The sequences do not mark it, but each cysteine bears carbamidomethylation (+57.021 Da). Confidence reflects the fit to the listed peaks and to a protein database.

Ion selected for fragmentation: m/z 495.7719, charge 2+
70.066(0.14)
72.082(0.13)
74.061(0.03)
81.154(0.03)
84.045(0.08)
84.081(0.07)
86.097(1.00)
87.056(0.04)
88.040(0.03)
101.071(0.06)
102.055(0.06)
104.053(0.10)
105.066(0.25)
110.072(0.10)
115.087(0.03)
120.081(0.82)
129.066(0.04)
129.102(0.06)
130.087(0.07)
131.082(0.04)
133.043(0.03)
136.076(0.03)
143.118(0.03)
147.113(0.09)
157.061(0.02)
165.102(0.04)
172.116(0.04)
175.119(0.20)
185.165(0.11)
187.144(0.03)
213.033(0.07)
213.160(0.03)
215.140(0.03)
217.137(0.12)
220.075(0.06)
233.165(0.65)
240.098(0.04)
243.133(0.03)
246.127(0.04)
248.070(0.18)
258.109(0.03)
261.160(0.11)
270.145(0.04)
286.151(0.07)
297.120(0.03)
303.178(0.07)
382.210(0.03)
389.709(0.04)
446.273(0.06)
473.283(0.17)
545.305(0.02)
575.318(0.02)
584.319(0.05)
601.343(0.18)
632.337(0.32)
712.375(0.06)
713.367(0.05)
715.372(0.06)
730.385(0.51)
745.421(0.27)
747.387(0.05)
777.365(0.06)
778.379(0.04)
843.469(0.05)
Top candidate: FIEQGIQR - firm
Modified residues: none | Matched intensity: 57% | Bonds covered: 6 of 7 | Neutral mass: 989.529 Da | Residues whose order the peaks leave open: G5-I6
Peak annotations: [(86.097, "immonium L/I"), (120.081, "immonium F"), (233.165, "a2"), (730.385, "y6"), (175.119, "y1"), (601.343, "y5"), (473.283, "y4"), (261.160, "b2"), (84.045, "immonium E-H2O"), (303.178, "y2"), (286.151, "y2-NH3"), (712.375, "y6-H2O"), (101.071, "immonium Q"), (102.055, "immonium E"), (843.469, "y7"), (584.319, "y5-NH3"), (240.098, "int. EQ-H2O"), (258.109, "int. EQ"), (243.133, "int. IE"), (215.140, "int. IE-CO")]

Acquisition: Cleaved with trypsin. Acquired with HCD fragmentation.